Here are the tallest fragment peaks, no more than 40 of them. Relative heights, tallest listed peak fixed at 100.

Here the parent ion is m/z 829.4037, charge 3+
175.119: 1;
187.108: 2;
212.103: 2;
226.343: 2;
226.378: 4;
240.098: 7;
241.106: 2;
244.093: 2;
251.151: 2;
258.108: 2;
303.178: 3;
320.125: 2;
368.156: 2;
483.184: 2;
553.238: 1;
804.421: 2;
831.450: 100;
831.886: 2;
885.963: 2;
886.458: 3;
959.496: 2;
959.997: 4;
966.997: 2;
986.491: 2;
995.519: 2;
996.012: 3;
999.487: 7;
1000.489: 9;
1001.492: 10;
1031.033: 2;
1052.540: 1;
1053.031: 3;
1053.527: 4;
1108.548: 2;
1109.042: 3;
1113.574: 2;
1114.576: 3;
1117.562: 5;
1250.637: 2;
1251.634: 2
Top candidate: EQQNAFYEILHLPN(+0.98)LNEEQR [possible, 40%]; EQQNAFYEILHLPNLN(+0.98)EEQR [possible, 40%]
Too few site-determining ions to place the modification firmly.
Measured neutral mass: 2485.189 Da
Interpreted peaks for the leading candidate:
175.119: 1 <y1>;
187.108: 2 <?>;
212.103: 2 <?>;
226.343: 2 <?>;
226.378: 4 <?>;
240.098: 7 <b2-H2O>;
241.106: 2 <?>;
244.093: 2 <?>;
251.151: 2 <?>;
258.108: 2 <b2>;
303.178: 3 <y2>;
320.125: 2 <?>;
368.156: 2 <b3-H2O>;
483.184: 2 <b4-NH3>;
553.238: 1 <b5-H2O>;
804.421: 2 <?>;
831.450: 100 <?>;
831.886: 2 <?>;
885.963: 2 <?>;
886.458: 3 <?>;
959.496: 2 <?>;
959.997: 4 <?>;
966.997: 2 <?>;
986.491: 2 <?>;
995.519: 2 <?>;
996.012: 3 <?>;
999.487: 7 <?>;
1000.489: 9 <y8>;
1001.492: 10 <y8 iso1>;
1031.033: 2 <?>;
1052.540: 1 <?>;
1053.031: 3 <?>;
1053.527: 4 <?>;
1108.548: 2 <?>;
1109.042: 3 <?>;
1113.574: 2 <y9>;
1114.576: 3 <y9 iso1>;
1117.562: 5 <?>;
1250.637: 2 <y10>;
1251.634: 2 <?>

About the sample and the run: The origin of the sample is Homo sapiens. Experimental condition: strain: MCF7; material: cells; extract: pan-14-3-3 immunoprecipitation. Enzymatic digestion was performed using trypsin. The fragmentation method was HCD, and the measurements were made on Orbitrap Exploris 480.